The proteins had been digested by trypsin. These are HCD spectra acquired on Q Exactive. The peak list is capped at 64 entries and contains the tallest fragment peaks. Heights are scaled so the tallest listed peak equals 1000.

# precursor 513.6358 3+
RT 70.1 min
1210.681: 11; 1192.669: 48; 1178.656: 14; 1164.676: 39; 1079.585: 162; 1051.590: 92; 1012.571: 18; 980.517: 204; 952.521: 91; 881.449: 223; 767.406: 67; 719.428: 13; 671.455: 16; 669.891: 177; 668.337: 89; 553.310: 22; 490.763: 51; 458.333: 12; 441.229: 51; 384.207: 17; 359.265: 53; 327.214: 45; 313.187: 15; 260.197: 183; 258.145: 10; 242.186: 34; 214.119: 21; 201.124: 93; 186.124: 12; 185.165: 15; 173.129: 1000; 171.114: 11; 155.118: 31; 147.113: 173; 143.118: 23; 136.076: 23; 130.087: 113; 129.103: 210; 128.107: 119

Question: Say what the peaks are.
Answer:
ion	m/z
y1	147.113
y2	260.197
y3	359.265
y4	458.333
y9	1012.571
y12^2	669.891
y13^2	719.428
b2	201.124
b3	258.145
y1-H2O	129.103
y1-NH3	130.087
y2-H2O	242.186
a2	173.129
internal GI-CO	143.118
internal GI	171.114
internal VN-CO	186.124
internal VN	214.119
internal VNV	313.187
internal GIR	327.214

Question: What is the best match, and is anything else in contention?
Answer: TVGIRPEDVNVVLK (prob. 99%)

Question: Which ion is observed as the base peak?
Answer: The annotation at m/z 173.129 is a2, which stands for the first 2 residues (TV), charge 1+, minus CO.

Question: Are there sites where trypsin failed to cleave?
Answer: No, none.

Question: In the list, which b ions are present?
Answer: b2 and b3.